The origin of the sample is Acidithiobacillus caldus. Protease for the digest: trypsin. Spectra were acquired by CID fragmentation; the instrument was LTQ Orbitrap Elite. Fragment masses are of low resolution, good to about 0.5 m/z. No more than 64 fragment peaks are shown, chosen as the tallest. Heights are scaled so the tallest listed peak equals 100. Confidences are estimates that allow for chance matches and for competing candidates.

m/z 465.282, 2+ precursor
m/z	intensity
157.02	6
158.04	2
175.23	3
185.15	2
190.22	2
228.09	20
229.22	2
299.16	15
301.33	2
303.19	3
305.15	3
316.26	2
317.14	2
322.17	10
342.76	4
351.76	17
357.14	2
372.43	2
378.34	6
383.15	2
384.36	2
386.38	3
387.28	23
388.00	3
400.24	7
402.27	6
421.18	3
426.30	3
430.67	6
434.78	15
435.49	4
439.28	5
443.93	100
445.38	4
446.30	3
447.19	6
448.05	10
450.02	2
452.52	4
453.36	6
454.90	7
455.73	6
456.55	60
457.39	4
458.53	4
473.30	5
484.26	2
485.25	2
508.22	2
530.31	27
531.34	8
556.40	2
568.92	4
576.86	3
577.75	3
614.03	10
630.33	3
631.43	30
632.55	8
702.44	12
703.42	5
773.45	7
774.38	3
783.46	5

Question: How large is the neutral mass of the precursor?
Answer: 928.549 Da, i.e. (m/z − 1.00728) × 2.

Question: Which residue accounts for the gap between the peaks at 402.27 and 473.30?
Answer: The two peaks differ by 71.03; this matches alanine (A), residue mass 71.04.

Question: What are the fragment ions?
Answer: y2 at 303.19, y3 at 402.27, y4 at 473.30, y5 at 530.31, y6 at 631.43, y7 at 702.44, y7++ at 351.76, y8 at 773.45, y8++ at 387.28, b1 at 157.02, b2 at 228.09, b3 at 299.16, b4 at 400.24, b8 at 783.46, b5-H2O at 439.28, precursor-H2O++ at 456.55, y5 13C at 531.34, y6 13C at 632.55, y7 13C at 703.42, y8 13C at 774.38

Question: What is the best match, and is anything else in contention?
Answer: [Carbamyl]-LAATGAVRK (prob. 0.90)

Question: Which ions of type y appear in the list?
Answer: y2, y3, y4, y5, y6, y7 and y8.

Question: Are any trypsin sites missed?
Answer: Missed after R8; count 1.

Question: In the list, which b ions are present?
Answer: b1, b2, b3, b4 and b8.